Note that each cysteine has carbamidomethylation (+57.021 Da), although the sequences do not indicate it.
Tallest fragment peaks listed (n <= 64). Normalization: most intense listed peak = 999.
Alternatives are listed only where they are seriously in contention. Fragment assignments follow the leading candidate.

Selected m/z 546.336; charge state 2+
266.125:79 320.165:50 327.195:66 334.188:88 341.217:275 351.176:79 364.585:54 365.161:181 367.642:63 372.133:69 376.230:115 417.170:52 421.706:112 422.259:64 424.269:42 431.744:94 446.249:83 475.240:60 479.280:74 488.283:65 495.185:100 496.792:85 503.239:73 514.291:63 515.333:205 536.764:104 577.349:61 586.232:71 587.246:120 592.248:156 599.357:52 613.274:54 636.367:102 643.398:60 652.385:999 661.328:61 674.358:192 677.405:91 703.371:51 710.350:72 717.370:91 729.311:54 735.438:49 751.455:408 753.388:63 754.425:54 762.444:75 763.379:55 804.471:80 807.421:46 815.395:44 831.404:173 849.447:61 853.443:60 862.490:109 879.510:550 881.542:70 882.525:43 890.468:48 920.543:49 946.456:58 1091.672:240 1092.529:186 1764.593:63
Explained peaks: y4 515.333, y5 +H 652.385, y6 +V 751.455, y6^2+ 376.230, y7 +Q 879.510, b3 +VLQ 341.217, b5 +VH 577.349, b7 +QV 804.471, y7-17 862.490, y7-17^2+ 431.744, y8-17^2+ 488.283, int(HQ) 266.125
Candidate sequences:
1) VLQVHQVLR (0.99)
Theoretical neutral mass: 1090.6611 Da
Matched intensity: 42%
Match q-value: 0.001
Source protein: Ubiquitin-associated domain-containing protein 2 (Ubac2, Q8R1K1)
Location: 197-205
Species: Mus musculus
Residues the ladder does not order: V1-L2, Q6-V7, L8-R9

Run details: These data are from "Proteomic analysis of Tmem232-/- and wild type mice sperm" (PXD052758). The specimen is from Mus musculus. Sample details: material: sperm from caudal epididymis; time: 8 weeks old; multiplexed genotypes: Tmem232 knockout and wild type. Enzyme used for proteolysis: trypsin. Spectra from timsTOF Pro. These are deconvoluted peaks, so an ion of higher charge, the precursor included, can appear at its 1+ m/z.